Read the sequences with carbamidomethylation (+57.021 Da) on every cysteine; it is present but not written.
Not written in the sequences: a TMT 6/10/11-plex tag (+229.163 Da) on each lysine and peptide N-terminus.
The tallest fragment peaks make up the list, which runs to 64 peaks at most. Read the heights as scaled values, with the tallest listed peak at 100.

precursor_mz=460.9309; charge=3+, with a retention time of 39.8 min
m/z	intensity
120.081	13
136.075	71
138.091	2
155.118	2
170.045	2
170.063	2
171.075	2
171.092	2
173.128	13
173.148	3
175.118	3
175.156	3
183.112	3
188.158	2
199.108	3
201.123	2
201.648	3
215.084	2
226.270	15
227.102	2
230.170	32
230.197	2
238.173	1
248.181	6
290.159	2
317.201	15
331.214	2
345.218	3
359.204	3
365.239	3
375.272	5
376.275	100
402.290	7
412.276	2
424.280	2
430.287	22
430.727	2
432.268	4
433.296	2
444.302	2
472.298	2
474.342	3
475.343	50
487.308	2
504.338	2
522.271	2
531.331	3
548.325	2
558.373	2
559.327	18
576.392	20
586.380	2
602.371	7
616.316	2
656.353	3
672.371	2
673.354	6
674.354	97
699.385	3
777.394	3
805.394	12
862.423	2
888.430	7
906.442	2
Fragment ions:
376.275  y1
475.343  y2
238.173  y2^2
576.392  y3
317.201  b1
430.287  b2
559.327  b3
674.354  b4
805.394  b5
906.442  b6
412.276  b2-18
888.430  b6-18
402.290  a2
531.331  a3
777.394  a5
173.128  int. TV-28
183.112  int. TV-18
201.123  int. TV
230.170  whole tag
ID: SIEDMTVK
Match confidence: high, 99%
PTMs: only the fixed ones
Molecular formula: C54[13C]8H107N11[15N]2O19S
Theoretical neutral mass: 1379.7736 Da
Precursor mass error: -2.0 ppm
Explained intensity: 66%
Bonds covered: 7 of 7
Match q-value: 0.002
Protein match: CAP-Gly domain-containing linker protein 1 (CLIP1, P30622)
Residues: 978-985
Taxon: Homo sapiens
Order not fixed by the main ion series: none

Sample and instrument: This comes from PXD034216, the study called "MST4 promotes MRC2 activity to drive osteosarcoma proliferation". Sampled organism(s): Homo sapiens. Sample details: strain: SaOS-2; material: osteosarcoma cells; tmt mix: MST4 overexpression and empty vector control, three replicates each. Protein cleavage by trypsin. Data were collected with HCD fragmentation on Orbitrap Fusion.